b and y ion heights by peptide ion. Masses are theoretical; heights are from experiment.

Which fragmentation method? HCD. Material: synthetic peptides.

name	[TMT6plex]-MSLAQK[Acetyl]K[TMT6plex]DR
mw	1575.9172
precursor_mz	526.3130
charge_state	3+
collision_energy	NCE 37
Mass & rel_int & ion \\
175.119 & 1.000 & y1 \\
290.146 & 0.050 & y2 \\
361.211 & 0.130 & b1 \\
409.258 & 0.040 & y4(2+) \\
448.243 & 0.260 & b2 \\
473.288 & 0.040 & y5(2+) \\
508.806 & 0.050 & y6(2+) \\
561.327 & 0.370 & b3 \\
565.348 & 0.100 & y7(2+) \\
608.864 & 0.290 & y8(2+) \\
632.364 & 0.300 & b4 \\
644.397 & 0.170 & b7(2+) \\
647.404 & 0.030 & y3 \\
701.910 & 0.880 & b8(2+) \\
760.422 & 0.130 & b5 \\
930.528 & 0.040 & b6 \\
1016.605 & 0.040 & y6 \\
$$$$

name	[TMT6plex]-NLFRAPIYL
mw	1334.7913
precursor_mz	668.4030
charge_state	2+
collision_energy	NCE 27
Mass & rel_int & ion \\
132.102 & 0.020 & y1 \\
295.165 & 0.340 & y2 \\
344.213 & 0.150 & b1 \\
380.737 & 0.130 & b4(2+) \\
408.249 & 0.040 & y3 \\
416.256 & 0.160 & b5(2+) \\
457.297 & 0.100 & b2 \\
464.782 & 0.030 & b6(2+) \\
505.302 & 0.090 & y4 \\
521.324 & 0.370 & b7(2+) \\
576.339 & 0.090 & y5 \\
602.856 & 1.000 & b8(2+) \\
604.366 & 0.050 & b3 \\
732.440 & 0.030 & y6 \\
760.467 & 0.060 & b4 \\
831.504 & 0.050 & b5 \\
879.509 & 0.050 & y7 \\
992.593 & 0.040 & y8 \\
1041.641 & 0.090 & b7 \\
$$$$

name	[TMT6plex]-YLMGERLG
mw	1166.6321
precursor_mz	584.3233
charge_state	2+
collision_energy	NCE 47
Mass & rel_int & ion \\
189.123 & 0.130 & y2 \\
345.224 & 0.320 & y3 \\
393.234 & 1.000 & b1 \\
474.267 & 0.030 & y4 \\
490.265 & 0.030 & b6(2+) \\
506.318 & 0.870 & b2 \\
531.289 & 0.110 & y5 \\
637.358 & 0.310 & b3 \\
662.329 & 0.160 & y6 \\
694.380 & 0.350 & b4 \\
775.413 & 0.140 & y7 \\
823.422 & 0.180 & b5 \\
$$$$

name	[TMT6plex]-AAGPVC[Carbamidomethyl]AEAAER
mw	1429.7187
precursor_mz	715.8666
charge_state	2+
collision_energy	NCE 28
Mass & rel_int & ion \\
175.119 & 1.000 & y1 \\
301.207 & 0.870 & b1 \\
304.162 & 0.090 & y2 \\
372.244 & 0.820 & b2 \\
375.199 & 0.060 & y3 \\
429.266 & 0.440 & b3 \\
446.236 & 0.640 & y4 \\
501.737 & 0.040 & y9(2+) \\
575.278 & 0.060 & y5 \\
625.387 & 0.230 & b5 \\
806.346 & 0.140 & y7 \\
856.455 & 0.110 & b7 \\
985.497 & 0.380 & b8 \\
1002.467 & 0.250 & y9 \\
1059.489 & 0.380 & y10 \\
1127.572 & 0.100 & b10 \\
1130.526 & 0.410 & y11 \\
1256.614 & 0.280 & b11 \\
$$$$

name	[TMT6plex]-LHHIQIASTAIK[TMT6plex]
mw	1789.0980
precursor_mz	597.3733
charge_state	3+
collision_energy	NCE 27
Mass & rel_int & ion \\
309.190 & 0.290 & b3(2+) \\
365.732 & 0.370 & b4(2+) \\
376.276 & 0.420 & y1 \\
429.761 & 1.000 & b5(2+) \\
480.313 & 0.110 & b2 \\
486.303 & 0.700 & b6(2+) \\
489.360 & 0.360 & y2 \\
521.822 & 0.720 & b7(2+) \\
560.397 & 0.370 & y3 \\
565.338 & 0.140 & b8(2+) \\
617.372 & 0.210 & b3 \\
651.380 & 0.100 & b10(2+) \\
661.445 & 0.270 & y4 \\
730.456 & 0.140 & b4 \\
748.477 & 0.490 & y5 \\
819.514 & 0.430 & y6 \\
932.598 & 0.160 & y7 \\
1060.656 & 0.140 & y8 \\
$$$$

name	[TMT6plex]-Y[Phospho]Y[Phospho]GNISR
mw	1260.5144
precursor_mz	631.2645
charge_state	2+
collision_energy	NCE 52
Mass & rel_int & ion \\
175.119 & 1.000 & y1 \\
262.151 & 0.300 & y2 \\
375.235 & 0.110 & y3 \\
473.200 & 0.640 & b1 \\
489.278 & 0.040 & y4 \\
546.299 & 0.050 & y5 \\
716.230 & 0.160 & b2 \\
773.251 & 0.080 & b3 \\
789.329 & 0.050 & y6 \\
887.294 & 0.170 & b4 \\
$$$$

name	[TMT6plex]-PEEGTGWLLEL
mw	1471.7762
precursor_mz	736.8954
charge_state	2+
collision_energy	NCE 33
Mass & rel_int & ion \\
132.102 & 0.050 & y1 \\
261.145 & 0.080 & y2 \\
374.229 & 0.060 & y3 \\
456.266 & 0.050 & b2 \\
585.308 & 0.050 & b3 \\
642.330 & 0.050 & b4 \\
743.377 & 0.140 & b5 \\
800.399 & 0.610 & b6 \\
986.478 & 1.000 & b7 \\
1099.562 & 0.860 & b8 \\
1212.646 & 0.220 & b9 \\
$$$$

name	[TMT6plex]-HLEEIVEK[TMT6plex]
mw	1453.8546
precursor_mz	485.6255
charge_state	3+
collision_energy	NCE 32
Mass & rel_int & ion \\
184.118 & 0.020 & b1(2+) \\
240.660 & 0.030 & b2(2+) \\
302.697 & 0.040 & y3(2+) \\
305.182 & 0.310 & b3(2+) \\
367.229 & 0.280 & b1 \\
369.703 & 0.770 & b4(2+) \\
376.276 & 0.440 & y1 \\
426.245 & 0.110 & b5(2+) \\
480.313 & 0.130 & b2 \\
505.318 & 1.000 & y2 \\
604.387 & 0.650 & y3 \\
609.356 & 0.210 & b3 \\
717.471 & 0.080 & y4 \\
738.398 & 0.810 & b4 \\
846.513 & 0.040 & y5 \\
851.482 & 0.200 & b5 \\
950.551 & 0.020 & b6 \\
$$$$

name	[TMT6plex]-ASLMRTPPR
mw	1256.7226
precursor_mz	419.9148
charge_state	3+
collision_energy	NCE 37
Mass & rel_int & ion \\
175.119 & 1.000 & y1 \\
185.116 & 0.090 & y3(2+) \\
272.172 & 0.236 & y2 \\
301.207 & 0.169 & b1 \\
313.690 & 0.034 & y5(2+) \\
369.224 & 0.607 & y3 \\
379.211 & 0.034 & y6(2+) \\
388.239 & 0.708 & b2 \\
394.736 & 0.483 & b5(2+) \\
435.753 & 0.045 & y7(2+) \\
445.260 & 0.393 & b6(2+) \\
470.272 & 0.449 & y4 \\
501.323 & 0.787 & b3 \\
632.364 & 0.236 & b4 \\
757.414 & 0.045 & y6 \\
$$$$

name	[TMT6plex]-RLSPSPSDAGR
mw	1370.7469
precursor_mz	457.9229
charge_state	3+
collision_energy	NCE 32
Mass & rel_int & ion \\
175.119 & 0.090 & y1 \\
193.639 & 0.040 & b1(2+) \\
250.181 & 0.010 & b2(2+) \\
293.697 & 0.090 & b3(2+) \\
301.648 & 0.150 & y6(2+) \\
303.178 & 0.450 & y3 \\
385.740 & 0.130 & b5(2+) \\
393.691 & 0.010 & y8(2+) \\
418.204 & 0.060 & y4 \\
477.782 & 0.040 & b7(2+) \\
505.237 & 0.190 & y5 \\
535.296 & 1.000 & b8(2+) \\
570.814 & 0.110 & b9(2+) \\
586.387 & 0.020 & b3 \\
599.325 & 0.140 & b10(2+) \\
602.289 & 0.500 & y6 \\
689.321 & 0.110 & y7 \\
770.472 & 0.050 & b5 \\
786.374 & 0.110 & y8 \\
873.406 & 0.030 & y9 \\
986.490 & 0.020 & y10 \\
$$$$

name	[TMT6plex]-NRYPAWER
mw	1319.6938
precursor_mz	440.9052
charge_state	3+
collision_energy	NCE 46
Mass & rel_int & ion \\
175.119 & 1.000 & y1 \\
250.661 & 0.380 & b2(2+) \\
304.162 & 0.120 & y2 \\
329.669 & 0.030 & y5(2+) \\
332.192 & 0.050 & b3(2+) \\
344.213 & 0.410 & b1 \\
380.719 & 0.100 & b4(2+) \\
416.237 & 0.050 & b5(2+) \\
490.241 & 0.190 & y3 \\
500.314 & 0.040 & b2 \\
561.278 & 0.260 & y4 \\
658.331 & 0.370 & y5 \\
821.394 & 0.070 & y6 \\
831.467 & 0.060 & b5 \\
$$$$

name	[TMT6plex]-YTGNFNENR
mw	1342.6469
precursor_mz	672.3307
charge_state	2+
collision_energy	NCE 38
Mass & rel_int & ion \\
175.119 & 0.710 & y1 \\
289.162 & 1.000 & y2 \\
393.234 & 0.490 & b1 \\
418.204 & 0.070 & y3 \\
494.281 & 0.220 & b2 \\
532.247 & 0.060 & y4 \\
551.303 & 0.180 & b3 \\
665.346 & 0.600 & b4 \\
679.316 & 0.060 & y5 \\
793.359 & 0.030 & y6 \\
812.414 & 0.220 & b5 \\
850.380 & 0.150 & y7 \\
926.457 & 0.190 & b6 \\
951.428 & 0.240 & y8 \\
1055.500 & 0.110 & b7 \\
1169.542 & 0.140 & b8 \\
$$$$